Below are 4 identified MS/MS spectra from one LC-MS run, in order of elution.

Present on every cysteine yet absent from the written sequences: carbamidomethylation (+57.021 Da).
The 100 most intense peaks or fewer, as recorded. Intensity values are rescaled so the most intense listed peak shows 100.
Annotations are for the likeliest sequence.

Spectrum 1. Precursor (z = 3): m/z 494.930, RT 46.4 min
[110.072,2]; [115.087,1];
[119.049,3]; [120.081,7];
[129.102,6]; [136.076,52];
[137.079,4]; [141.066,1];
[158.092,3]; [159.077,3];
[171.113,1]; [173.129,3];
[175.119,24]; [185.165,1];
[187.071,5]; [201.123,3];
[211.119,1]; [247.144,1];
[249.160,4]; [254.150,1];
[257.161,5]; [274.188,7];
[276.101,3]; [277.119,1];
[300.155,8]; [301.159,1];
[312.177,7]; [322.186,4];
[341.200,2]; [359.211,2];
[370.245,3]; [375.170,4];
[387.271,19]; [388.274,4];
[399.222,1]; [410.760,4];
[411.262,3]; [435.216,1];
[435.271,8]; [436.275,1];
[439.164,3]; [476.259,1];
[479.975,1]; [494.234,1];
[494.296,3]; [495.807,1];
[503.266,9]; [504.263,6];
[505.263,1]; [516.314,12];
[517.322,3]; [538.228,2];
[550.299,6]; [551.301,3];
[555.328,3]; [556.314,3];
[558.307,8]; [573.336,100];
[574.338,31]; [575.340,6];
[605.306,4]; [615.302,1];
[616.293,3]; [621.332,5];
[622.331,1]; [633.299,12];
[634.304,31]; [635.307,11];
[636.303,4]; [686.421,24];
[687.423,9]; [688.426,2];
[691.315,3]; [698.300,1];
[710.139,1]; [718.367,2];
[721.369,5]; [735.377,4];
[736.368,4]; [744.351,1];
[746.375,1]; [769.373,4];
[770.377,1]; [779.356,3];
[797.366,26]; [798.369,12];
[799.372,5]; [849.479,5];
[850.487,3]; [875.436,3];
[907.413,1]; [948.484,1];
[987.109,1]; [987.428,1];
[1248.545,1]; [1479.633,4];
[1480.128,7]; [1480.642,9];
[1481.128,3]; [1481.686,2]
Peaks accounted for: 175.119 y1; 274.188 y2; 387.271 y3; 516.314 y4; 573.336 y5; 686.421 y6; 849.479 y7; 359.211 b3; 503.266 b5; 634.304 b6; 797.366 b7; 605.306 b11++; 158.092 y1-NH3; 257.161 y2-NH3; 370.245 y3-NH3; 555.328 y5-H2O; 556.314 y5-NH3; 341.200 b3-H2O; 616.293 b6-H2O; 779.356 b7-H2O; 769.373 a7; 159.077 int(GE-CO); 171.113 int(LG); 187.071 int(GE); 276.101 int(SGM); 300.155 int(LGE); 375.170 int(MVSG); 399.222 int(GELV); 439.164 int(SGMY); 136.076 immonium Y; 137.079 immonium Y isotope; 301.159 int(LGE) isotope; 388.274 y3 isotope; 517.322 y4 isotope; 574.338 y5 isotope; 575.340 y5 2nd isotope; 635.307 b6 isotope; 687.423 y6 isotope; 688.426 y6 2nd isotope; 770.377 a7 isotope; 798.369 b7 isotope; 799.372 b7 2nd isotope; 850.487 y7 isotope
Candidates, best first: {"KMVSGMYLGELVR": "very strong"}
Mods: none | Species: Homo sapiens | Order not fixed by the main ion series: K1-V3, S4-G5

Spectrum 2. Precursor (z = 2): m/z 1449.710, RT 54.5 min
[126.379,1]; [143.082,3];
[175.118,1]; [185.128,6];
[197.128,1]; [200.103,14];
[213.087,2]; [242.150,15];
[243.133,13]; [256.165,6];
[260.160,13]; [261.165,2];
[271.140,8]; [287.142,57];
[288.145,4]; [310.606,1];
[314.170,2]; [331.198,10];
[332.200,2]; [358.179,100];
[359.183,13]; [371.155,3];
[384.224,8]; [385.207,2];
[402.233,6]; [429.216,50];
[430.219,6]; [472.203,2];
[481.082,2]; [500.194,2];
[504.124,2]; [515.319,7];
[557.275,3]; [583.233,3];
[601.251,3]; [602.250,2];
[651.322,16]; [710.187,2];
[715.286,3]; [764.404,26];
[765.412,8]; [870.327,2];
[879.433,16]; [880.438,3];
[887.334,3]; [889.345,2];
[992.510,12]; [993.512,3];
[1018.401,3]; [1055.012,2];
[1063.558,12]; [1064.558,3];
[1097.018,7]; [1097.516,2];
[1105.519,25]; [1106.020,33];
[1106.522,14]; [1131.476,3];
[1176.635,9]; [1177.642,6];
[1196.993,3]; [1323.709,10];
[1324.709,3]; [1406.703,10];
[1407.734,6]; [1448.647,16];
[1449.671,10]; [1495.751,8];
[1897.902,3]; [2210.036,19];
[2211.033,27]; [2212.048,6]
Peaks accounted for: 175.118 y1; 651.322 y6; 764.404 y7; 879.433 y8; 992.510 y9; 1063.558 y10; 1176.635 y11; 1323.709 y12; 1495.751 y14; 1055.012 y20++; 2210.036 y21; 1105.519 y21++; 1097.018 y21-NH3++; 371.155 int(TPDG); 500.194 int(PDGTE); 765.412 y7 isotope; 880.438 y8 isotope; 993.512 y9 isotope; 1064.558 y10 isotope; 1097.516 y21-NH3++ isotope; 1106.020 y21++ isotope; 1106.522 y21++ 2nd isotope; 1177.642 y11 isotope; 1324.709 y12 isotope; 2211.033 y21 isotope; 2212.048 y21 2nd isotope
Candidates, best first: {"[Carbamyl]-SFVRRTPDGTENGDFLALDLGGTNFR": "strong"}
Mods: carbamylation on the N-terminus | Species: Homo sapiens | Order not fixed by the main ion series: S1-R5, P7-N12, G13-D14, G21-F25

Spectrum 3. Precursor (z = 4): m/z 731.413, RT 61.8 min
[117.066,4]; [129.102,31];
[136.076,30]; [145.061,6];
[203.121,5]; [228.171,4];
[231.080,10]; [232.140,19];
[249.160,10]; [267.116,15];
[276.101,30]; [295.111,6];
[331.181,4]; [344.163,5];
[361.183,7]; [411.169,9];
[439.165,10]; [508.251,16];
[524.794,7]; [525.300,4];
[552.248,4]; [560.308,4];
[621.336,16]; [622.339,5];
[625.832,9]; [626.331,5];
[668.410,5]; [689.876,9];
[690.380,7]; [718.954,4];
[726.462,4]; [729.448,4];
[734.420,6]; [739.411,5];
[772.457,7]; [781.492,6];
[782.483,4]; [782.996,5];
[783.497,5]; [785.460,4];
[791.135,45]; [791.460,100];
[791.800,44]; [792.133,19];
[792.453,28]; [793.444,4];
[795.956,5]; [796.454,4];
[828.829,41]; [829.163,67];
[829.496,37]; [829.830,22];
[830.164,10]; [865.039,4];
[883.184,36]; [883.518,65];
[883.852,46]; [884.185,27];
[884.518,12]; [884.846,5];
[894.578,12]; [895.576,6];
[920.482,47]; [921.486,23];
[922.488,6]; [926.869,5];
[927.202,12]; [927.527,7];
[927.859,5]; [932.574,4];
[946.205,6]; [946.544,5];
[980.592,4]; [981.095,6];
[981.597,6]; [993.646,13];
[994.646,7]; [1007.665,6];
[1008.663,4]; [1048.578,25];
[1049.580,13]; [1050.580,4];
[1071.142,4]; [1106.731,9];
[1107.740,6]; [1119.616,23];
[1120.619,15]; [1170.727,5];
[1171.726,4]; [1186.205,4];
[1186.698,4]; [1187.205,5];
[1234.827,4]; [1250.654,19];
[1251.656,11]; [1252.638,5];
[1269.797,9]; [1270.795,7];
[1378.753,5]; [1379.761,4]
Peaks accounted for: 232.140 y2; 361.183 y3; 508.251 y4; 621.336 y5; 734.420 y6; 920.482 y8; 1048.578 y9; 524.794 y9++; 1119.616 y10; 560.308 y10++; 1250.654 y11; 625.832 y11++; 1378.753 y12; 689.876 y12++; 739.411 y13++; 795.956 y14++; 1186.205 y21++; 791.135 y21+++; 828.829 y22+++; 883.184 y23+++; 926.869 y24+++; 145.061 b2; 276.101 b3; 439.165 b4; 552.248 b5; 117.066 a2; 411.169 a4; 228.171 int(VK); 267.116 int(MY-CO); 295.111 int(MY); 331.181 int(KMA); 136.076 immonium Y; 525.300 y9++ isotope; 622.339 y5 isotope; 626.331 y11++ isotope; 690.380 y12++ isotope; 796.454 y14++ isotope; 829.163 y22+++ isotope; 829.496 y22+++ 2nd isotope; 829.830 y22+++ 3rd isotope; 883.518 y23+++ isotope; 883.852 y23+++ 2nd isotope; 884.185 y23+++ 3rd isotope; 921.486 y8 isotope; 922.488 y8 2nd isotope; 927.202 y24+++ isotope; 1049.580 y9 isotope; 1050.580 y9 2nd isotope; 1120.619 y10 isotope; 1186.698 y21++ isotope; 1187.205 y21++ 2nd isotope; 1251.656 y11 isotope; 1379.761 y12 isotope
Candidates, best first: {"SGMYLGELVRLILVKMAKEGLLFEGR": "very strong"}
Mods: none | Species: Homo sapiens | Order not fixed by the main ion series: S1-G2, G6-I12, E19-G20, G25-R26

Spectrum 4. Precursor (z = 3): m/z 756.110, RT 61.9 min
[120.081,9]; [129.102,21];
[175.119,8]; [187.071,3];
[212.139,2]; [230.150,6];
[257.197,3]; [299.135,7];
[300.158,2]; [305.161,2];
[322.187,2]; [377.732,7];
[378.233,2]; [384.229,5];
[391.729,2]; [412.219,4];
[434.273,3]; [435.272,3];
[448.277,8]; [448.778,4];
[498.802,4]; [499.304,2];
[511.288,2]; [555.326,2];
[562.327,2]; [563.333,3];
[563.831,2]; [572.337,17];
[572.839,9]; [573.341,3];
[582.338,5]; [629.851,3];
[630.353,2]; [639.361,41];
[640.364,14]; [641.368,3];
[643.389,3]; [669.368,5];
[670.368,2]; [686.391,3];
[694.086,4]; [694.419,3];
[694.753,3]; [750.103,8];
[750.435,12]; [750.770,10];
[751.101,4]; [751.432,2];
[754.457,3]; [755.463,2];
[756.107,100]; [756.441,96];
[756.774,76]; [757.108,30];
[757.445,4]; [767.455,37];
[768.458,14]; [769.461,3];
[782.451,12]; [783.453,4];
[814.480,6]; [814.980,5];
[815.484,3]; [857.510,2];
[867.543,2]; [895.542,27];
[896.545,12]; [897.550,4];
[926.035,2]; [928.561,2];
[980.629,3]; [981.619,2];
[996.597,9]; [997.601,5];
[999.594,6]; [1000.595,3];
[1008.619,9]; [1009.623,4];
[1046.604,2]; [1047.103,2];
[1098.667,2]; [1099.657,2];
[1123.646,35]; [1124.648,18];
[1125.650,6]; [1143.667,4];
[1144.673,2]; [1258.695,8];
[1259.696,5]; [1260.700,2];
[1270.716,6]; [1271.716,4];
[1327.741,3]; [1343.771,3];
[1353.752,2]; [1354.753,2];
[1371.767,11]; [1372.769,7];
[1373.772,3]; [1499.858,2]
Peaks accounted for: 175.119 y1; 322.187 y2; 582.338 y4; 639.361 y5; 767.455 y6; 384.229 y6++; 996.597 y8; 498.802 y8++; 1143.667 y9; 572.337 y9++; 1258.695 y10; 629.851 y10++; 694.086 y17+++; 187.071 b2; 300.158 b3; 555.326 b5; 669.368 b6; 782.451 b7; 391.729 b7++; 895.542 b8; 1008.619 b9; 1123.646 b10; 562.327 b10++; 1270.716 b11; 1371.767 b12; 686.391 b12++; 1499.858 b13; 814.480 b14++; 1046.604 b18++; 305.161 y2-NH3; 563.333 y9-H2O++; 926.035 y15-NH3++; 1353.752 b12-H2O; 754.457 a7; 867.543 a8; 980.629 a9; 1343.771 a12; 750.103 p-H2O+++; 756.107 p+++; 212.139 int(TK-H2O); 230.150 int(TK); 257.197 int(KK); 120.081 immonium F; 499.304 y8++ isotope; 563.831 y9-H2O++ isotope; 572.839 y9++ isotope; 573.341 y9++ 2nd isotope; 630.353 y10++ isotope; 640.364 y5 isotope; 641.368 y5 2nd isotope; 670.368 b6 isotope; 694.419 y17+++ isotope; 694.753 y17+++ 2nd isotope; 750.435 p-H2O+++ isotope; 750.770 p-H2O+++ 2nd isotope; 751.101 p-H2O+++ 3rd isotope; 755.463 a7 isotope; 756.441 p+++ isotope; 756.774 p+++ 2nd isotope; 757.108 p+++ 3rd isotope; 768.458 y6 isotope; 769.461 y6 2nd isotope; 783.453 b7 isotope; 814.980 b14++ isotope; 815.484 b14++ 2nd isotope; 896.545 b8 isotope; 897.550 b8 2nd isotope; 997.601 y8 isotope; 1009.623 b9 isotope; 1047.103 b18++ isotope; 1124.648 b10 isotope; 1125.650 b10 2nd isotope; 1144.673 y9 isotope; 1259.696 y10 isotope; 1260.700 y10 2nd isotope; 1271.716 b11 isotope; 1354.753 b12-H2O isotope; 1372.769 b12 isotope; 1373.772 b12 2nd isotope
Candidates, best first: {"GEIVRNILIDFTKKGFLFR": "very strong"}
Mods: none | Species: Homo sapiens | Order not fixed by the main ion series: G1-E2, V4-R5, F16-L17

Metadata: Material from Homo sapiens was analysed. Precursors were fragmented using HCD.